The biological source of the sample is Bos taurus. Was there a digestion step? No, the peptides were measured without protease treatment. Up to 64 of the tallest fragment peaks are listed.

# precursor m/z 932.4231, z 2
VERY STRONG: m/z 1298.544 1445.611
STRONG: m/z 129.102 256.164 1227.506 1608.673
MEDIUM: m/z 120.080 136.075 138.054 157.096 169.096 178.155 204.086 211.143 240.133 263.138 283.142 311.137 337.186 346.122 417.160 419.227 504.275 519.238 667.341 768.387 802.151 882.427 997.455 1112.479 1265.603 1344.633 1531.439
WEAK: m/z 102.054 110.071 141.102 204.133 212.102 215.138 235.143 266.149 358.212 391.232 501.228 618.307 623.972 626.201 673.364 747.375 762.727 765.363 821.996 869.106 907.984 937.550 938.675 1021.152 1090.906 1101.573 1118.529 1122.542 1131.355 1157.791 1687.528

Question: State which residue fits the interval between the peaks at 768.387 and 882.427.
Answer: Here the gap is 114.040, a match for asparagine (N) with its residue mass of 114.043.

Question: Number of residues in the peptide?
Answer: 16 residues in total.

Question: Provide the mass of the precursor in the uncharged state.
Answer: Computed: 1862.832 Da. Method: (m/z − 1.00728) × 2.

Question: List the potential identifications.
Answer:
1. GVVYFADDDNTYSREL | 0.99

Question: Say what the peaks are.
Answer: 1298.544 is y11 | 1445.611 is y12 | 1608.673 is y13 | 256.164 is b3 | 1227.506 is y10 | 129.102 is a2 | 1112.479 is y9 | 136.075 is imm(Y) | 997.455 is y8 | 120.080 is imm(F) | 882.427 is y7 | 157.096 is b2 | 283.142 is internal YF-CO | 504.275 is y4 | 311.137 is internal YF | 768.387 is y6 | 419.227 is b4 | 263.138 is internal VY | 667.341 is y5 | 391.232 is a4 | 235.143 is internal VY-CO | 102.054 is imm(E)